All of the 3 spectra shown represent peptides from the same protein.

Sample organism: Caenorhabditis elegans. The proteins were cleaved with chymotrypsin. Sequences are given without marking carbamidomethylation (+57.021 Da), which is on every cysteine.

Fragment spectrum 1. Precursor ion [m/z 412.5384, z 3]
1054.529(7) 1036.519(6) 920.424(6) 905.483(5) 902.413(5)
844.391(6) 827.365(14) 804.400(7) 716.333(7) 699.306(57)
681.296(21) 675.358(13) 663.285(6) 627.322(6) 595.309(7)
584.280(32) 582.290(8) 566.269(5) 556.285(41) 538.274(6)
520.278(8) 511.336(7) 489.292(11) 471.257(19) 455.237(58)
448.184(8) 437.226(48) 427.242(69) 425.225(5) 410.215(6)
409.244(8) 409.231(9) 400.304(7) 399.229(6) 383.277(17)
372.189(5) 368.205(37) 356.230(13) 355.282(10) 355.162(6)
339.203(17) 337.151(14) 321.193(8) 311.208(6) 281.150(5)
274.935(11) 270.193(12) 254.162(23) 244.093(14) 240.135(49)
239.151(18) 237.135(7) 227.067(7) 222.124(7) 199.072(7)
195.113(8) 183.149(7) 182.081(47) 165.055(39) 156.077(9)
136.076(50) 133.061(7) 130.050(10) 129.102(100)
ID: PRGGSEDQKVY (prob. 0.99)
Peak annotations:
1054.529(7)(b10) 1036.519(6)(b10-H2O) 920.424(6)(none) 905.483(5)(none) 902.413(5)(none)
844.391(6)(none) 827.365(14)(b8) 804.400(7)(none) 716.333(7)(none) 699.306(57)(b7)
681.296(21)(b7-H2O) 675.358(13)(none) 663.285(6)(none) 627.322(6)(none) 595.309(7)(none)
584.280(32)(b6) 582.290(8)(none) 566.269(5)(b6-H2O) 556.285(41)(a6) 538.274(6)(none)
520.278(8)(y4-NH3) 511.336(7)(none) 489.292(11)(none) 471.257(19)(int. DQKV) 455.237(58)(b5)
448.184(8)(none) 437.226(48)(b5-H2O) 427.242(69)(a5) 425.225(5)(none) 410.215(6)(none)
409.244(8)(y3) 409.231(9)(none) 400.304(7)(none) 399.229(6)(none) 383.277(17)(none)
372.189(5)(int. DQK) 368.205(37)(b4) 356.230(13)(int. QKV) 355.282(10)(none) 355.162(6)(none)
339.203(17)(none) 337.151(14)(none) 321.193(8)(none) 311.208(6)(none) 281.150(5)(y2)
274.935(11)(none) 270.193(12)(none) 254.162(23)(b2) 244.093(14)(none) 240.135(49)(none)
239.151(18)(none) 237.135(7)(b2-NH3) 227.067(7)(none) 222.124(7)(none) 199.072(7)(none)
195.113(8)(none) 183.149(7)(none) 182.081(47)(y1) 165.055(39)(none) 156.077(9)(none)
136.076(50)(imm. Y) 133.061(7)(none) 130.050(10)(none) 129.102(100)(none)

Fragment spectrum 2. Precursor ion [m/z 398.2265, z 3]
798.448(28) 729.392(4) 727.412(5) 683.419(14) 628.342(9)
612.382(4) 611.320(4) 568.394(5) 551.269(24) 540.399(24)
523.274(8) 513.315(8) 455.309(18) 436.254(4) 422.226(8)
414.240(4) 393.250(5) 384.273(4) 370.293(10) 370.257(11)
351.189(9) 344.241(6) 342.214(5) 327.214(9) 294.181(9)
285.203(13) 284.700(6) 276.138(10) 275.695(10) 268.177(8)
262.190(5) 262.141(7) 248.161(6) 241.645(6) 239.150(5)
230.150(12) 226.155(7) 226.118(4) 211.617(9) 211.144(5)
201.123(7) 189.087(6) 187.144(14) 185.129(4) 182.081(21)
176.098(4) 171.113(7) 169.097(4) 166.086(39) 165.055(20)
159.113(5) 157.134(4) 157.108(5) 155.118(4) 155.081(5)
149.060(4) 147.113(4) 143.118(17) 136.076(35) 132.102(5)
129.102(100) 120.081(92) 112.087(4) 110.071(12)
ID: AVRKLDDTKF (prob. 0.99)
Peak annotations:
798.448(28)(b7) 729.392(4)(none) 727.412(5)(none) 683.419(14)(b6) 628.342(9)(none)
612.382(4)(none) 611.320(4)(none) 568.394(5)(b5) 551.269(24)(none) 540.399(24)(a5)
523.274(8)(none) 513.315(8)(int. RKLD) 455.309(18)(b4) 436.254(4)(none) 422.226(8)(none)
414.240(4)(none) 393.250(5)(none) 384.273(4)(int. VRK) 370.293(10)(none) 370.257(11)(none)
351.189(9)(none) 344.241(6)(none) 342.214(5)(b6++) 327.214(9)(b3) 294.181(9)(y2)
285.203(13)(none) 284.700(6)(b5++) 276.138(10)(none) 275.695(10)(b5-H2O++) 268.177(8)(none)
262.190(5)(none) 262.141(7)(none) 248.161(6)(none) 241.645(6)(none) 239.150(5)(none)
230.150(12)(none) 226.155(7)(none) 226.118(4)(none) 211.617(9)(none) 211.144(5)(none)
201.123(7)(none) 189.087(6)(none) 187.144(14)(none) 185.129(4)(none) 182.081(21)(none)
176.098(4)(none) 171.113(7)(b2) 169.097(4)(none) 166.086(39)(y1) 165.055(20)(none)
159.113(5)(none) 157.134(4)(none) 157.108(5)(none) 155.118(4)(none) 155.081(5)(none)
149.060(4)(none) 147.113(4)(none) 143.118(17)(a2) 136.076(35)(none) 132.102(5)(none)
129.102(100)(none) 120.081(92)(imm. F) 112.087(4)(imm. R-NH3) 110.071(12)(none)

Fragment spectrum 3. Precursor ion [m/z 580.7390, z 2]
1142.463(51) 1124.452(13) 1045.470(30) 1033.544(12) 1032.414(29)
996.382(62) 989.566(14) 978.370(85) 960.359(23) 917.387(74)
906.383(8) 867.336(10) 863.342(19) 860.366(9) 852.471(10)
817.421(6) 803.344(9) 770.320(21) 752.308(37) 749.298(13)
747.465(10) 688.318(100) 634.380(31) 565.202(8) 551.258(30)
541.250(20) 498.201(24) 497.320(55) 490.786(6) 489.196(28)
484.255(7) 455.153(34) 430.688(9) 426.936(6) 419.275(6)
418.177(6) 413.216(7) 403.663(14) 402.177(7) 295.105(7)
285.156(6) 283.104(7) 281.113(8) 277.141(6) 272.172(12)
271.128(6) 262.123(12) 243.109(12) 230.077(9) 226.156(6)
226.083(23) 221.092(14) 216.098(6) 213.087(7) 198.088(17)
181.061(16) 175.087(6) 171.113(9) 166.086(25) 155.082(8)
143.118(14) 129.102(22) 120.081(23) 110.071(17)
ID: QDGGDHRGGDF (prob. 0.99)
Peak annotations:
1142.463(51)(none) 1124.452(13)(none) 1045.470(30)(none) 1033.544(12)(none) 1032.414(29)(y10)
996.382(62)(none) 989.566(14)(none) 978.370(85)(b10-NH3) 960.359(23)(none) 917.387(74)(y9)
906.383(8)(none) 867.336(10)(none) 863.342(19)(b9-NH3) 860.366(9)(y8) 852.471(10)(none)
817.421(6)(none) 803.344(9)(y7) 770.320(21)(none) 752.308(37)(none) 749.298(13)(b7-NH3)
747.465(10)(none) 688.318(100)(y6) 634.380(31)(none) 565.202(8)(none) 551.258(30)(y5)
541.250(20)(none) 498.201(24)(b10++) 497.320(55)(none) 490.786(6)(none) 489.196(28)(b10-H2O++)
484.255(7)(none) 455.153(34)(b5-H2O) 430.688(9)(y8++) 426.936(6)(none) 419.275(6)(none)
418.177(6)(none) 413.216(7)(none) 403.663(14)(b8-NH3++) 402.177(7)(y7++) 295.105(7)(none)
285.156(6)(none) 283.104(7)(b3-H2O) 281.113(8)(y2) 277.141(6)(none) 272.172(12)(none)
271.128(6)(none) 262.123(12)(none) 243.109(12)(none) 230.077(9)(int. DGG) 226.156(6)(none)
226.083(23)(b2-H2O) 221.092(14)(none) 216.098(6)(a2) 213.087(7)(none) 198.088(17)(none)
181.061(16)(none) 175.087(6)(none) 171.113(9)(none) 166.086(25)(y1) 155.082(8)(none)
143.118(14)(none) 129.102(22)(none) 120.081(23)(imm. F) 110.071(17)(imm. H)

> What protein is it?
Probable splicing factor, arginine/serine-rich 3 (rsp-3, Q9NEW6).

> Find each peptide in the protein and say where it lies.
PRGGSEDQKVY (2-12), QDGGDHRGGDF (95-105), AVRKLDDTKF (173-182).

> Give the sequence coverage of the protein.
The peptides include 32 of the 258 residues of the protein (12%).